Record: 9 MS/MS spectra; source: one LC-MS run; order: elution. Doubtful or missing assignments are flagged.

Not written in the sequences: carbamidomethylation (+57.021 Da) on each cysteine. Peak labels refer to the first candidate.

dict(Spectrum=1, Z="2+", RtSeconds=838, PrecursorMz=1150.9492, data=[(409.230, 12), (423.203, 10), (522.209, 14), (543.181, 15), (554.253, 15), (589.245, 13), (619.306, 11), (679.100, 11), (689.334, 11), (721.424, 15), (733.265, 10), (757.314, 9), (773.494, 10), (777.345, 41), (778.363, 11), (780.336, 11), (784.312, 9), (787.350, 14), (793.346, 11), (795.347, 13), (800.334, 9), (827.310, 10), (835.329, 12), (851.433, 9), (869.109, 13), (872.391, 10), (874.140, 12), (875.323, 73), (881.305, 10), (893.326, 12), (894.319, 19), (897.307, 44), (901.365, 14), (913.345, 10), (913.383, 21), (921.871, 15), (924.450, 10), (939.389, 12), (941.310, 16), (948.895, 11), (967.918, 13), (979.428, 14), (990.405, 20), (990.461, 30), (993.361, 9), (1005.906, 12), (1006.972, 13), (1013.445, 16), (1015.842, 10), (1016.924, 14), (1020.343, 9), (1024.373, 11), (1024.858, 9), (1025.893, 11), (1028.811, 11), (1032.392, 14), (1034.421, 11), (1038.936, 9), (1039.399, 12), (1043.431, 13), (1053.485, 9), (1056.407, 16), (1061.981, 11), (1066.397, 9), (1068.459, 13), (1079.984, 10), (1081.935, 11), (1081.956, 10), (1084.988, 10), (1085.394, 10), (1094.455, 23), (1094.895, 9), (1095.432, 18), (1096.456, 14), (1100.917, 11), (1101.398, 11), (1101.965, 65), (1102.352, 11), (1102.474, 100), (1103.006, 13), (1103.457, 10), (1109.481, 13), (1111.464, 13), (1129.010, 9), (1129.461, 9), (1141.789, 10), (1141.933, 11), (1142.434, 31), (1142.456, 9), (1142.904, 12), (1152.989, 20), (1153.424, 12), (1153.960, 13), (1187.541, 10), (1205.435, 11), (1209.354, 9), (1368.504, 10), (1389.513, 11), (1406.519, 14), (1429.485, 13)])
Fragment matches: 409.230 (y3), 1205.435 (y10), 1389.513 (y12), 423.203 (b4), 1096.456 (b11), 689.334 (y6-H3PO4), 939.389 (y18-H3PO4^2), 780.336 (b8-H2O), 1068.459 (a11), 1101.965 (parent-H3PO4^2), 1141.933 (parent-H2O^2), 1142.434 (parent-NH3^2), 1102.474 (parent-H3PO4^2 M+1)
Likeliest peptide: HSTPSNSSNPSGPPS[Phospho]PNS[Phospho]PHR (0.80); something unlisted (0.20)
Precursor neutral mass: 2299.884 Da

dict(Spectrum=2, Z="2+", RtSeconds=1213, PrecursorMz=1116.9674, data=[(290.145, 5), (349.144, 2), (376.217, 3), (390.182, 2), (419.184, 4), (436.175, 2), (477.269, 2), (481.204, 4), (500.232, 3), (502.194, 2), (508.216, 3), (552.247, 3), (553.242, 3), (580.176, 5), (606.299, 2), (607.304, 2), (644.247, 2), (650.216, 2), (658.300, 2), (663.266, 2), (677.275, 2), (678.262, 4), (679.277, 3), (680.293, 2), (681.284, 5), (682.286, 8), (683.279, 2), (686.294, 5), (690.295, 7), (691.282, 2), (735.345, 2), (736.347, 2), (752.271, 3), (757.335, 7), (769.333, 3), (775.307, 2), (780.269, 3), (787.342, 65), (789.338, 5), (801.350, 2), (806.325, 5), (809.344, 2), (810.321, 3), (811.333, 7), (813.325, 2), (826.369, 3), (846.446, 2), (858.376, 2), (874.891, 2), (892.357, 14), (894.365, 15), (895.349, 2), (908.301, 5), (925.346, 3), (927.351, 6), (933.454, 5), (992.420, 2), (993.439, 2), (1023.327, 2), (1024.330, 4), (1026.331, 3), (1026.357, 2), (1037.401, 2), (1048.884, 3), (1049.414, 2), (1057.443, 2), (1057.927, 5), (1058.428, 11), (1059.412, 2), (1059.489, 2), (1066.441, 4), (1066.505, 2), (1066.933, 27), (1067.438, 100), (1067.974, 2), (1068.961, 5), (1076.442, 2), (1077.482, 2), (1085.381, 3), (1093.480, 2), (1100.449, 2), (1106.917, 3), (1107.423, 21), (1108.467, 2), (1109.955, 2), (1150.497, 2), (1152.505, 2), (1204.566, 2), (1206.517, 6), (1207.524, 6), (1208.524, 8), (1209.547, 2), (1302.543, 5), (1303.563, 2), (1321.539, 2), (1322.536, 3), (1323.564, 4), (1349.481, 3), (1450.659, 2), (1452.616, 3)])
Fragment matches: 376.217 (y3), 477.269 (y4), 606.299 (y5), 735.345 (y6), 933.454 (y8), 1100.449 (y9), 1302.543 (y11), 500.232 (b4), 686.294 (b6), 757.335 (b7), 1204.566 (y11-H3PO4), 826.369 (b8-H2O), 658.300 (a6), 1067.974 (parent-H3PO4^2), 1108.467 (parent-NH3^2)
Likeliest peptide: LQEEGEASSTTS[Phospho]PTEETTQK (0.85); something unlisted (0.15)
Chemical formula: C86H142N23O44P
Precursor neutral mass: 2231.920 Da

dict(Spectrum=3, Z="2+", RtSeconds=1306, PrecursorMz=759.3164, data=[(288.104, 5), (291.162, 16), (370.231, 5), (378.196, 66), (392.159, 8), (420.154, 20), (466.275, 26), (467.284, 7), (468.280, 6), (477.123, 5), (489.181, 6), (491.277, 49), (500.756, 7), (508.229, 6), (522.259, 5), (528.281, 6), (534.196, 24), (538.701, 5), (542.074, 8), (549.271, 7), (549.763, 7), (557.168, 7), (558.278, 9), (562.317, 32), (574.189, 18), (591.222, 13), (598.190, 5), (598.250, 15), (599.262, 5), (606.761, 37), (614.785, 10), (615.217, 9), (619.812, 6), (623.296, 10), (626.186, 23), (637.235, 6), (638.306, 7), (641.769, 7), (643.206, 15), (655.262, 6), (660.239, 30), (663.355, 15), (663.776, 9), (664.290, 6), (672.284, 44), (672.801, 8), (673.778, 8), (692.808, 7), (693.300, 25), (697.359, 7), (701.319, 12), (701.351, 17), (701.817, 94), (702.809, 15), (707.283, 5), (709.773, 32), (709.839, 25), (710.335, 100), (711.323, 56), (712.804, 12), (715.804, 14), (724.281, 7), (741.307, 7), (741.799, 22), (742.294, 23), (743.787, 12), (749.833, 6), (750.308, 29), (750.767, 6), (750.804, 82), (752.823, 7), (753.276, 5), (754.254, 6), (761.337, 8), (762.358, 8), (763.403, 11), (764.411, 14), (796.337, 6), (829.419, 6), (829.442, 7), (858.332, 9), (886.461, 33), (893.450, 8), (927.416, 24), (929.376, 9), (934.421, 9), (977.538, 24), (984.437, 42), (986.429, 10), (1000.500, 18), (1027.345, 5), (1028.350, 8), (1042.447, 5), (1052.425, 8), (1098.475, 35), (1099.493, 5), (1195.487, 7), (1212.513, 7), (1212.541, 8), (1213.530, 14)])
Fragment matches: 291.162 (y3), 378.196 (y4), 491.277 (y5), 562.317 (y6), 663.355 (y7), 927.416 (y9), 984.437 (y10), 1098.475 (y11), 1212.513 (y12), 606.761 (y12^2), 672.284 (y13^2), 715.804 (y14^2), 420.154 (b4), 534.196 (b5), 591.222 (b6), 1027.345 (b10), 829.442 (y9-H3PO4), 886.461 (y10-H3PO4), 1000.500 (y11-H3PO4), 500.756 (y11-H3PO4^2), 1195.487 (y12-NH3), 598.250 (y12-NH3^2), 623.296 (y13-H3PO4^2), 663.776 (y13-NH3^2), 707.283 (y14-NH3^2), 288.104 (b3-H2O), 574.189 (b6-NH3), 660.239 (b7-H3PO4), 858.332 (b9-H3PO4), 929.376 (b10-H3PO4), 1042.447 (b11-H3PO4), 392.159 (a4), 710.335 (parent-H3PO4^2), 750.308 (parent-H2O^2), 750.804 (parent-NH3^2)
Likeliest peptide: SSMNNGS[Phospho]PTALSGSK (0.95)
Chemical formula: C56H97N18O27PS
Precursor neutral mass: 1516.618 Da

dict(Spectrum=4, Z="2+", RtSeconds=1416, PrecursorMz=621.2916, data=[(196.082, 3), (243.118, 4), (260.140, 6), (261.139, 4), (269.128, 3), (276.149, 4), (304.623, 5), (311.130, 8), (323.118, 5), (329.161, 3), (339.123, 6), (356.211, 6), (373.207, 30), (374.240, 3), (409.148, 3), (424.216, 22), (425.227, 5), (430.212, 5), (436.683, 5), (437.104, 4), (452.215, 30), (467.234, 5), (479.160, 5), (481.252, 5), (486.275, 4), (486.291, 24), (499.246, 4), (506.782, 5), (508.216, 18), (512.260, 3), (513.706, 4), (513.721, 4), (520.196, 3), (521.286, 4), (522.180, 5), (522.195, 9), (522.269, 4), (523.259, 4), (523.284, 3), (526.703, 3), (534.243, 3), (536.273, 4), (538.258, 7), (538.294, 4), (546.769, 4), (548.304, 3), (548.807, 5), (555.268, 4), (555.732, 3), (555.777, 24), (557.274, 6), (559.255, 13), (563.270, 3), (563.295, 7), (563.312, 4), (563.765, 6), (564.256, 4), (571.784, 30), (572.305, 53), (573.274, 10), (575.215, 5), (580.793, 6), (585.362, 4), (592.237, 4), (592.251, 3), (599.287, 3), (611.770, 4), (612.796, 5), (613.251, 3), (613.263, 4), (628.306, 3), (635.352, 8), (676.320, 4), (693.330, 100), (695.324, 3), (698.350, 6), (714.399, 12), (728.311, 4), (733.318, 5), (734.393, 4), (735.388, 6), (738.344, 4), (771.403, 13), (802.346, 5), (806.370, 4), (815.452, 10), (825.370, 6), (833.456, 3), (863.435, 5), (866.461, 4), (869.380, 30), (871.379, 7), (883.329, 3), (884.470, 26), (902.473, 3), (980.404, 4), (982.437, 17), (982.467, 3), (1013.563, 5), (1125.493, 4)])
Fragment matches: 373.207 (y3), 486.291 (y4), 585.362 (y5), 714.399 (y6), 815.452 (y7), 982.437 (y8), 555.777 (y9^2), 260.140 (b2), 869.380 (b7), 884.470 (y8-H3PO4), 506.782 (y9-H3PO4^2), 546.769 (y9-H2O^2), 243.118 (b2-NH3), 329.161 (b3-H3PO4), 430.212 (b4-H3PO4), 559.255 (b5-H3PO4), 771.403 (b7-H3PO4), 499.246 (b9-H3PO4^2), 572.305 (parent-H3PO4^2)
Likeliest peptide: MKS[Phospho]TEVLPEK (0.98)
Chemical formula: C50H89N12O20PS
Precursor neutral mass: 1240.569 Da

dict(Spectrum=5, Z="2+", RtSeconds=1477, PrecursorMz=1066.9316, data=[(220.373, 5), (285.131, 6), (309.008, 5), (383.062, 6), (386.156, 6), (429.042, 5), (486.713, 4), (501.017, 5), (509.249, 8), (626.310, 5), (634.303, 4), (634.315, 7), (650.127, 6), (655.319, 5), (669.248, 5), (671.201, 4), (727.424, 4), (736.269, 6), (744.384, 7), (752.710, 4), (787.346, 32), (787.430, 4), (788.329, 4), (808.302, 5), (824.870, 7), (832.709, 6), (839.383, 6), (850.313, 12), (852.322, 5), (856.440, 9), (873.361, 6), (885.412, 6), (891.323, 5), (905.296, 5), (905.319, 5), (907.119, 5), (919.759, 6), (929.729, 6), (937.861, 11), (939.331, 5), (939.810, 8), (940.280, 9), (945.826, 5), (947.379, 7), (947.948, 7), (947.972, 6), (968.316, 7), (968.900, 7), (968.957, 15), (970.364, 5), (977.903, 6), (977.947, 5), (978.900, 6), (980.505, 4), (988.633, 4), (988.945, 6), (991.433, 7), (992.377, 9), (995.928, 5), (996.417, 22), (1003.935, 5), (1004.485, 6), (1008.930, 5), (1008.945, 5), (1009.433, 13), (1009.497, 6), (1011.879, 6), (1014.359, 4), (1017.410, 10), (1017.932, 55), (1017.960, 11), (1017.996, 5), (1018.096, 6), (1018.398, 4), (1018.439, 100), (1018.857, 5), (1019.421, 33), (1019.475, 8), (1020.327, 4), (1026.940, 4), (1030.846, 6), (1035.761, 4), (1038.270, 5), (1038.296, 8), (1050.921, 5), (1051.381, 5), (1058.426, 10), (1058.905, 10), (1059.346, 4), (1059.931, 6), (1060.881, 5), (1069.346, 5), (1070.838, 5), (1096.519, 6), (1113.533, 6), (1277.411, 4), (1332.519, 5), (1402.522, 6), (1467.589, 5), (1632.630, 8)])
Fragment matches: 509.249 (y4), 856.440 (y7), 1113.533 (y9), 905.296 (b8), 1020.327 (b9), 1277.411 (b11), 1096.519 (y9-NH3), 736.269 (b7-H3PO4), 1051.381 (b10-H3PO4), 1017.932 (parent-H3PO4^2), 1058.426 (parent-NH3^2)
Likeliest peptide: GRNS[Phospho]ATS[Phospho]ADEQPHIGNYR (0.55); GRNS[Phospho]AT[Phospho]SADEQPHIGNYR (0.20); GRNSAT[Phospho]S[Phospho]ADEQPHIGNYR (0.15)
The peaks do not settle the modification site.
Precursor neutral mass: 2131.849 Da

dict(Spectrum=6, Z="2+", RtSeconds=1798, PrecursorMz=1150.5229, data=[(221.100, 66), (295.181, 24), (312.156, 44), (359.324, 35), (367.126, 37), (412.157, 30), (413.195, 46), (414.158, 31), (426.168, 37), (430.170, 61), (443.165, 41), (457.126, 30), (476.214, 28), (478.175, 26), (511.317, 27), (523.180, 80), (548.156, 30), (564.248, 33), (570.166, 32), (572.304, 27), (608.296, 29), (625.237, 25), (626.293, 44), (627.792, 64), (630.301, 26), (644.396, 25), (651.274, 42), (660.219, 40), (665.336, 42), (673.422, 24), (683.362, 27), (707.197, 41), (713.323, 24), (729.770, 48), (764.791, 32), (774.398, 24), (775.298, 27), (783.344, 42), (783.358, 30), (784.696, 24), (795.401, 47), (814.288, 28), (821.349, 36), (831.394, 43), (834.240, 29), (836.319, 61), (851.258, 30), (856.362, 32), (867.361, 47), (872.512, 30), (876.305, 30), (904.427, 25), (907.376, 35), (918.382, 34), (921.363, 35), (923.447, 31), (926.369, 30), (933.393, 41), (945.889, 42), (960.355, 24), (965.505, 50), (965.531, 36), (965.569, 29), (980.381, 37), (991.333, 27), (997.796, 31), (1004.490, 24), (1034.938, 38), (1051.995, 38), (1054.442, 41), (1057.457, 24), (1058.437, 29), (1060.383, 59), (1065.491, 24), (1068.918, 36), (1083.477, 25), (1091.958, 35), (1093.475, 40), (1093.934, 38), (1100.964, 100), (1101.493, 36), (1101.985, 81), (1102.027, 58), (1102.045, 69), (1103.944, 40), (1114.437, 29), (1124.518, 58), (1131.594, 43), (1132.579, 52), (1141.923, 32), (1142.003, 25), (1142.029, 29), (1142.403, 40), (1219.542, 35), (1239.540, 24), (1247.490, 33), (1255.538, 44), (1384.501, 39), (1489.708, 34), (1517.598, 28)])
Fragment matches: 572.304 (y6), 965.505 (y10), 430.170 (b3), 626.293 (b5), 713.323 (b6), 1131.594 (y12-H3PO4), 412.157 (b3-H2O), 856.362 (b16-NH3^2), 933.393 (b18-NH3^2), 1054.442 (b21-H2O^2), 1142.003 (parent-NH3^2)
Likeliest peptide: EHYPVSSPSSPS[Phospho]PPAQPGGVSR (0.75); EHYPVSSPSS[Phospho]PSPPAQPGGVSR (0.05); something unlisted (0.20)
The peaks do not settle the modification site.
Precursor neutral mass: 2299.031 Da

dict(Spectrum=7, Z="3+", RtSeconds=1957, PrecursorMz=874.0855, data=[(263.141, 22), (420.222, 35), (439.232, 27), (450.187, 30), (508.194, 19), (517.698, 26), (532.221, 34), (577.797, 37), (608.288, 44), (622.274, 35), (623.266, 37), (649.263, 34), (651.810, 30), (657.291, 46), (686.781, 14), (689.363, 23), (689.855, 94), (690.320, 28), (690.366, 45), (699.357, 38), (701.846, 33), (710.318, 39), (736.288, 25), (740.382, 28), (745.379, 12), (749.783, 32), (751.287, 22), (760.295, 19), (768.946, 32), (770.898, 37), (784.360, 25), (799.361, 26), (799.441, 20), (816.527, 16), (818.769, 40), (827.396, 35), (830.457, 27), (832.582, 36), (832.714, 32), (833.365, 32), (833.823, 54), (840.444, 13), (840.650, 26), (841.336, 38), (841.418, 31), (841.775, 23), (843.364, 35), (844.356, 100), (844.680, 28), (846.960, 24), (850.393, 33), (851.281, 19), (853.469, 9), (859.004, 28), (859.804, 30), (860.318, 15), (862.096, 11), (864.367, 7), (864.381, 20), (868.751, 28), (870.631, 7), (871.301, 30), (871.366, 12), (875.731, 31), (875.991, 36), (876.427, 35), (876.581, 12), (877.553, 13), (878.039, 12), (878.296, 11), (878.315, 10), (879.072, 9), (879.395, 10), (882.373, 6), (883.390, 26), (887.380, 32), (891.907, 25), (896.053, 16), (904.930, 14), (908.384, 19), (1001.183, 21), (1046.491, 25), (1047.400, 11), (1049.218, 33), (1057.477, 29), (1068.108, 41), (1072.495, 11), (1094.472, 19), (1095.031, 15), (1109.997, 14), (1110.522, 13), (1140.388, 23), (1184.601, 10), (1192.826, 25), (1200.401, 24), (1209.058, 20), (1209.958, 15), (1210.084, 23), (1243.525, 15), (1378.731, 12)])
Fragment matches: 740.382 (y8), 420.222 (y9^2), 689.363 (y15^2), 770.898 (y16^2), 508.194 (b4), 736.288 (b6), 864.381 (b7), 1243.525 (b10), 622.274 (b10^2), 532.221 (b9-NH3^2), 710.318 (b12-H2O^2), 833.365 (b15-NH3^2), 841.418 (parent-H3PO4^3)
Likeliest peptide: S[Phospho]RSPLDKDTYPPSASVVGASVGGHR (0.60); SRS[Phospho]PLDKDTYPPSASVVGASVGGHR (0.25); something unlisted (0.15)
The peaks do not settle the modification site.
Precursor neutral mass: 2619.235 Da

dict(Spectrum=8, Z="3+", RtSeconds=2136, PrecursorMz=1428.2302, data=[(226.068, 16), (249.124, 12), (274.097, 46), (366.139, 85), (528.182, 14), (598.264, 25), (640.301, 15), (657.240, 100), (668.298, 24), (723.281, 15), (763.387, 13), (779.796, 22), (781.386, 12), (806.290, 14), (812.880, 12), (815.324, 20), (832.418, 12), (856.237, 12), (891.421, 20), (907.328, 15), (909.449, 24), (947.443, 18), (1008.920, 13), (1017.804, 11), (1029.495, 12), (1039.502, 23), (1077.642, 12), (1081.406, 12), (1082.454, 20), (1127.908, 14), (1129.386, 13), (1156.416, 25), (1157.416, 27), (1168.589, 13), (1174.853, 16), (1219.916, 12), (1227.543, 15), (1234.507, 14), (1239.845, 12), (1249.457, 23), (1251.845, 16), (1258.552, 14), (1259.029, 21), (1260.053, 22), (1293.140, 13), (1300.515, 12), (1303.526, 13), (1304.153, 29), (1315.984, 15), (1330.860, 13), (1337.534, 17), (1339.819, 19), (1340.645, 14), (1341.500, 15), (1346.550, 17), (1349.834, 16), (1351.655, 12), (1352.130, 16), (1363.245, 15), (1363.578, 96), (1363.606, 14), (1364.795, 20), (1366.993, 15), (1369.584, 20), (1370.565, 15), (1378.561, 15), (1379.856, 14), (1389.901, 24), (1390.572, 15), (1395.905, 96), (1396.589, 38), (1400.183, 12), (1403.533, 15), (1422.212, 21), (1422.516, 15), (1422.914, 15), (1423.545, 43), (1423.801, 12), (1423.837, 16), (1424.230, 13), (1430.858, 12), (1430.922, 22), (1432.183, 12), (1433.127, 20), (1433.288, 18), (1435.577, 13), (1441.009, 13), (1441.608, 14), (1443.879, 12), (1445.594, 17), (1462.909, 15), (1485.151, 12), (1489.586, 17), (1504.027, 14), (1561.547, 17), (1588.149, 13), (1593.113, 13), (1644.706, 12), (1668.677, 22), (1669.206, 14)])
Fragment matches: 832.418 (y7), 947.443 (y8), 779.796 (y13^2), 1127.908 (y20^2), 1156.416 (y21^2), 1249.457 (y23^2), 249.124 (b2), 668.298 (b6), 781.386 (b7), 909.449 (b8), 1423.545 (y27-H3PO4^2), 763.387 (b7-H2O), 1422.212 (parent-H2O^3)
Likeliest peptide: FTGYQAIQQQSSSETEGEGGNTADAS[Phospho]S[Phospho]EEEGDRVEEDGK (0.65); FTGYQAIQQQSSSETEGEGGNT[Phospho]ADASS[Phospho]EEEGDRVEEDGK (0.15); FTGYQAIQQQSSSETEGEGGNT[Phospho]ADAS[Phospho]SEEEGDRVEEDGK (0.10)
The peaks do not settle the modification site.
Precursor neutral mass: 4281.669 Da

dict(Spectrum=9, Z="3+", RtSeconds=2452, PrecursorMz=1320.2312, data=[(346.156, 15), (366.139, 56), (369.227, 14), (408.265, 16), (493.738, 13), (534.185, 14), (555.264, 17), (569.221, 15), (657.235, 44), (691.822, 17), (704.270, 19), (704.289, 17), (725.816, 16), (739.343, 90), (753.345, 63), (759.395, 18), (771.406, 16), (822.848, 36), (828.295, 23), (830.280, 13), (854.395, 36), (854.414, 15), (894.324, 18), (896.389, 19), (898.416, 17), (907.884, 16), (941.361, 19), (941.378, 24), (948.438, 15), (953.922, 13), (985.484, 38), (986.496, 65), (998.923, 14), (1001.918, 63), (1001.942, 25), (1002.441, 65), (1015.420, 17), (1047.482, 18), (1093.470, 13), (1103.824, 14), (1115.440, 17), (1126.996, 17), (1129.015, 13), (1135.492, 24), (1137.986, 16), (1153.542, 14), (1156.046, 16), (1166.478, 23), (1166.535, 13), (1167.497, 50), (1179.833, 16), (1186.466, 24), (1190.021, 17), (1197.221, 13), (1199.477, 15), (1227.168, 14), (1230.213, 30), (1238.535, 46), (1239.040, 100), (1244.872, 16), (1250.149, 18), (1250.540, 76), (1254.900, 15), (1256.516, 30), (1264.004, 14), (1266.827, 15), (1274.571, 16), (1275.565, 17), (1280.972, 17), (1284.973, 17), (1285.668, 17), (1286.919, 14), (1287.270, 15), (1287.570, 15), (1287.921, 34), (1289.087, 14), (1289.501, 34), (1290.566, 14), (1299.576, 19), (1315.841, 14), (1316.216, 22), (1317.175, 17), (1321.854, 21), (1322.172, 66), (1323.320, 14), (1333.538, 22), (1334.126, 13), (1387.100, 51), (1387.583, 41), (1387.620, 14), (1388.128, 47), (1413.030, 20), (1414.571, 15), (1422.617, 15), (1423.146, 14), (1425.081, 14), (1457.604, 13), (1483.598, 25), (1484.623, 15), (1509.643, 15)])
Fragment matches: 759.395 (y7), 985.484 (y9), 953.922 (y17^2), 1190.021 (y22^2), 1238.535 (y23^2), 1387.100 (y26^2), 1422.617 (y27^2), 1509.643 (y29^2), 828.295 (b7), 941.378 (b8), 1115.440 (b10), 1186.466 (b11), 1483.598 (b14), 896.389 (y16-H2O^2), 1457.604 (y28-NH3^2), 1333.538 (b26-H3PO4^2), 1287.570 (parent-H3PO4^3), 1239.040 (y23^2 M+1)
Likeliest peptide: CHESQGELSSAPEAPGTQEGPTCDGT[Phospho]PLPEPGTSELR (0.75); CHESQGELSSAPEAPGTQEGPT[Phospho]CDGTPLPEPGTSELR (0.05); something unlisted (0.20)
The peaks do not settle the modification site.
Precursor neutral mass: 3957.672 Da

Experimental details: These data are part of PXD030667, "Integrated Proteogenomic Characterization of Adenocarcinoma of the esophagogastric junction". Sample source (organism): Homo sapiens. Digested with trypsin. The data come from autoflex.